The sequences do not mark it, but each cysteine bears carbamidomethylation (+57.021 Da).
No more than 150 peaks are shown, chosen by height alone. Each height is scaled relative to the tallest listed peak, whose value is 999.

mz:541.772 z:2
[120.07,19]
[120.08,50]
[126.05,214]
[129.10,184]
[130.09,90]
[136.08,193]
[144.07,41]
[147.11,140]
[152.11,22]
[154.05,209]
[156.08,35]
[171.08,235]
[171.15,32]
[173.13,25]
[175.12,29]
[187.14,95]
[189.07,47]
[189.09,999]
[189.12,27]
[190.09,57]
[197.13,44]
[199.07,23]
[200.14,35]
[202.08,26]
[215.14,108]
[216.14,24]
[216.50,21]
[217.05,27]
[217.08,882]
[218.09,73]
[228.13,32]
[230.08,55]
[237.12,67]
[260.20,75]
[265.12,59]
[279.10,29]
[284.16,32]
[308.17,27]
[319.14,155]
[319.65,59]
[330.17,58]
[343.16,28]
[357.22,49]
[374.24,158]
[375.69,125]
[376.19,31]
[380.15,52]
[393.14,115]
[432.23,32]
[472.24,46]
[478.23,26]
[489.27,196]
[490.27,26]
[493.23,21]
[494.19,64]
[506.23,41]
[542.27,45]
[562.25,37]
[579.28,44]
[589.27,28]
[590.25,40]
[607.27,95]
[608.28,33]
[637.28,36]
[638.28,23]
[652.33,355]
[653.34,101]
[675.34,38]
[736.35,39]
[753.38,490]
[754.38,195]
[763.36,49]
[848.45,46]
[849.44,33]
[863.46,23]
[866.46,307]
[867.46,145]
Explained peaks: 147.11 y1 +K, 260.20 y2 +L, 374.24 y3 +N, 489.27 y4 +D, 652.33 y5 +Y, 753.38 y6 +T, 866.46 y7 +L, 217.08 b2 +SE, 330.17 b3 +L, 129.10 y1-H2O, 130.09 y1-NH3, 357.22 y3-NH3, 472.24 y4-NH3, 736.35 y6-NH3, 848.45 y7-H2O, 849.44 y7-NH3, 199.07 b2-H2O, 189.09 a2, 187.14 int(LT-CO), 197.13 int(LT-H2O), 200.14 int(NL-CO), 202.08 int(DN-CO), 215.14 int(LT), 228.13 int(NL), 230.08 int(DN), 237.12 int(TY-CO), 265.12 int(TY), 279.10 int(YD), 343.16 int(DNL), 380.15 int(TYD), 393.14 int(YDN), 493.23 int(LTYD), 494.19 int(TYDN), 136.08 Y immonium, 190.09 a2 13C, 218.09 b2 13C, 490.27 y4 13C, 653.34 y5 13C, 754.38 y6 13C, 867.46 y7 13C
Candidates, best first: {"SELTYDNLK": "99%"}
Mods: none; Molecular formula: C47H75N11O18; Matched intensity: 74%; Bond coverage: 7 of 8; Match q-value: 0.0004; Order not fixed by the main ion series: S1-E2

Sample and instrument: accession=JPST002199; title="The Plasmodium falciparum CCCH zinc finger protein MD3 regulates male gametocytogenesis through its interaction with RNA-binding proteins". Sample details: organism: Plasmodium falciparum. Proteolytic enzyme: trypsin. MS/MS fragmentation: HCD.